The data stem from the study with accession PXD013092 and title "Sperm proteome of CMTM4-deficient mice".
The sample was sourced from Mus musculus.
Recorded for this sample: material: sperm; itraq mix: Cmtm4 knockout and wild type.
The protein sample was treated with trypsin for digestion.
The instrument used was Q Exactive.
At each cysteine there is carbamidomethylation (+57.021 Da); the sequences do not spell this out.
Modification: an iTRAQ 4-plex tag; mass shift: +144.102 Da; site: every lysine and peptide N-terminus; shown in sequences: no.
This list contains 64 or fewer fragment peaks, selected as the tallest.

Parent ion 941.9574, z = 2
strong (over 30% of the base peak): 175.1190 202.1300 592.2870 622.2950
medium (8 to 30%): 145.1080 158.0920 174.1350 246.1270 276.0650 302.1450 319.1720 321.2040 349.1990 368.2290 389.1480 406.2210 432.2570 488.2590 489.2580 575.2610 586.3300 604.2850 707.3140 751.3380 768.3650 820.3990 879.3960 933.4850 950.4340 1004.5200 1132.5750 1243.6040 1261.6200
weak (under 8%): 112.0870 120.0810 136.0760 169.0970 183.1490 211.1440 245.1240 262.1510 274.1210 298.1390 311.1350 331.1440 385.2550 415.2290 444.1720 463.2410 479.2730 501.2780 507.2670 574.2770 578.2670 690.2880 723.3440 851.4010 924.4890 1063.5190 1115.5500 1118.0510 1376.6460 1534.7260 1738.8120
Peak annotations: 175.1190 = y1; 262.1510 = y2; 319.1720 = y3; 432.2570 = y4; 592.2870 = y5; 707.3140 = y6; 820.3990 = y7; 933.4850 = y8; 1004.5200 = y9; 1132.5750 = y10; 1261.6200 = y11; 1376.6460 = y12; 1534.7260 = y14; 202.1300 = b1; 349.1990 = b2; 406.2210 = b3; 507.2670 = b4; 622.2950 = b5; 751.3380 = b6; 879.3960 = b7; 950.4340 = b8; 1063.5190 = b9; 158.0920 = y1-NH3; 245.1240 = y2-NH3; 302.1450 = y3-NH3; 415.2290 = y4-NH3; 574.2770 = y5-H2O; 575.2610 = y5-NH3; 690.2880 = y6-NH3; 1115.5500 = y10-NH3; 1243.6040 = y11-H2O; 489.2580 = b4-H2O; 604.2850 = b5-H2O; 174.1350 = a1; 321.2040 = a2; 479.2730 = a4; 723.3440 = a6; 851.4010 = a7; 246.1270 = int(CL-CO); 274.1210 = int(CL); 276.0650 = int(DC); 331.1440 = int(CLG); 389.1480 = int(IDC); 444.1720 = int(DEQA); 112.0870 = imm R-NH3; 120.0810 = imm F; 145.1080 = tag ion
Best hit: GFGTDEQAIIDCLGSR (0.99)
PTMs: only the fixed ones; Share of listed intensity explained: 85%; Backbone bonds with an ion: 15 of 15; Taxon: Mus musculus